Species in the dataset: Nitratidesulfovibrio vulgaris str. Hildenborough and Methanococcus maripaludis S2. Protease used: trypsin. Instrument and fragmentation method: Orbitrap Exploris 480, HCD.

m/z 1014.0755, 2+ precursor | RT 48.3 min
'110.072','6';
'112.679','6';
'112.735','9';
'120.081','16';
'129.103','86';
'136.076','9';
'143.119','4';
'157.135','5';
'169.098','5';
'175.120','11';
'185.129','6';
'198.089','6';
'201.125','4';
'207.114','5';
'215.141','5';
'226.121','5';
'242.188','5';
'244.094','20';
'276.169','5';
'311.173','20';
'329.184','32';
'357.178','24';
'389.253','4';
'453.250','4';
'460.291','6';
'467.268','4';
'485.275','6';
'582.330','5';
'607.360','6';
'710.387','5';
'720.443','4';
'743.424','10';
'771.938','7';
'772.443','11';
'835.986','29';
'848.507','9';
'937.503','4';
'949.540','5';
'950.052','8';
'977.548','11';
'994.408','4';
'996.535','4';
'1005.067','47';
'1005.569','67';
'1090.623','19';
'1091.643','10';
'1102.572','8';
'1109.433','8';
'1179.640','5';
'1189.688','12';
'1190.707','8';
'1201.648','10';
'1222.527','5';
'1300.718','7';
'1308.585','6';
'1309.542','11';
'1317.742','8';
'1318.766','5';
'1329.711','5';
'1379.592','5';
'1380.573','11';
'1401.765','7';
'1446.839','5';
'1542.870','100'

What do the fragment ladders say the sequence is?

The precursor ion (m/z 1014.0755, charge 2+) has a neutral mass of 2026.136 Da.

y series, C-terminal residue first, counted from water plus a proton (19.018):
y1 175.120: +156.102 = R
y2 276.169: +101.049 = T
y3 389.253: +113.084 = L/I
y4 460.291: +71.038 = A
y5 607.360: +147.069 = F
y6 720.443: +113.083 = L/I
y7 848.507: +128.064 = Q
y8 977.548: +129.041 = E
y9 1090.623: +113.075 = L/I
y10 1189.688: +99.065 = V
y11 1317.742: +128.054 = Q
y13 1542.870: +225.128 = possibly K + P, or P + Q
Beyond the last y ion, up to the whole peptide (MH+): 484.27 = an unassigned stretch

We read the b series from the N-terminus, starting from a proton (1.007):
b(n) 244.094: +243.087 = possibly D + Q, or E + N, or G + W
b(n) 357.178: +113.084 = L/I
b(n) 485.275: +128.097 = K
b(n) 582.330: +97.055 = P
b(n) 710.387: +128.057 = Q
b(n) 937.503: +227.116 = possibly L/I + N, or Q + V
b(n) 1179.640: +242.137 = possibly E + L/I, or K + N

Partial sequence: <gap 243.087>LKPQQVLEQLFALTR. I and L are not distinguished.

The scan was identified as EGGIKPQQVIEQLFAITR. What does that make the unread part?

243.087 Da is EGG, whose residues add up to 243.086.
The peptide's calculated mass is 2026.121 Da.

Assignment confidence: confident, 99%
Fragment matches:
175.120 → y1 +R
276.169 → y2 +T
389.253 → y3 +I
460.291 → y4 +A
607.360 → y5 +F
720.443 → y6 +L
848.507 → y7 +Q
977.548 → y8 +E
1090.623 → y9 +I
1189.688 → y10 +V
1317.742 → y11 +Q
1542.870 → y13 +PQ
771.938 → y13++
835.986 → y14++ +K
949.540 → y17++ +GGI
244.094 → b3 +EGG
357.178 → b4 +I
485.275 → b5 +K
582.330 → b6 +P
710.387 → b7 +Q
937.503 → b9 +QV
1179.640 → b11 +IE
1300.718 → y11-NH3
467.268 → b5-H2O
329.184 → a4
1005.067 → precursor-H2O++
1005.569 → precursor-NH3++
157.135 → internal AI-CO
185.129 → internal AI
215.141 → internal IT
226.121 → internal PQ
242.188 → internal IK
453.250 → internal PQQV
120.081 → imm. F
772.443 → y13++ isotope